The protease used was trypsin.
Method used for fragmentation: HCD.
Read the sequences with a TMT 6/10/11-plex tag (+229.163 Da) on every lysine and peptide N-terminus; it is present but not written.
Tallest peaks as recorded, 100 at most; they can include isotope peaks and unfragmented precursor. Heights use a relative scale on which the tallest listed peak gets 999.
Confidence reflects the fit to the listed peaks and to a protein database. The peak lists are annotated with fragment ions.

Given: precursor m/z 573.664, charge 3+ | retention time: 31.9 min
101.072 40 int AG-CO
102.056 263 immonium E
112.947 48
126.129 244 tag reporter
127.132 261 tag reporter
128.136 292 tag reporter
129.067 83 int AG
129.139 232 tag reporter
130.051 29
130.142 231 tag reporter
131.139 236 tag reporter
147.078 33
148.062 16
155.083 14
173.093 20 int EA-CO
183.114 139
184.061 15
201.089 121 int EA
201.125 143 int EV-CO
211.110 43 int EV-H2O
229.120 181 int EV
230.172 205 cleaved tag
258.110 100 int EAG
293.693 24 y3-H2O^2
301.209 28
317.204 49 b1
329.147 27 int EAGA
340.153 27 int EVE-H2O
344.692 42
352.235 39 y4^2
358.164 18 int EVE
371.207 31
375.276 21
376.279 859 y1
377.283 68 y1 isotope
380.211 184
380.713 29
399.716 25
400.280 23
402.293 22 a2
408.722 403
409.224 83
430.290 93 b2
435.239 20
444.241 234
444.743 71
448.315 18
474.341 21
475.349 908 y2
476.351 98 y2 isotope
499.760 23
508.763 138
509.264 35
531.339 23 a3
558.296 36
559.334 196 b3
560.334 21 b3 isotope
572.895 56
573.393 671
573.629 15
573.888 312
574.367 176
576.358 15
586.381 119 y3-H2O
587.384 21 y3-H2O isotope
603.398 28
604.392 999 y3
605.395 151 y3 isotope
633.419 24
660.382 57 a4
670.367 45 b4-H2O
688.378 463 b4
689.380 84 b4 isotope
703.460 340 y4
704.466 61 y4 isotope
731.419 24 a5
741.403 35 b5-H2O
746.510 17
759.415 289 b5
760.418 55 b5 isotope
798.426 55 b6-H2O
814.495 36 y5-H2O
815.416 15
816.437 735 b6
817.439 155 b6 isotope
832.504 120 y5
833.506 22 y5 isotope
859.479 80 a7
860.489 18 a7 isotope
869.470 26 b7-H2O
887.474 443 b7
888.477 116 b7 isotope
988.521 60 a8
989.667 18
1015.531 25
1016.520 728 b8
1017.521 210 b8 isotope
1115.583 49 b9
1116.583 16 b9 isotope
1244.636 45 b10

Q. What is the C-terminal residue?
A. Lysine [K].

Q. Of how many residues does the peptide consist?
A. It contains 12 residues.

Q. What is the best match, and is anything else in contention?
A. SLEEAGAEVEVK
Chance of being right: 0.99
Next best: none found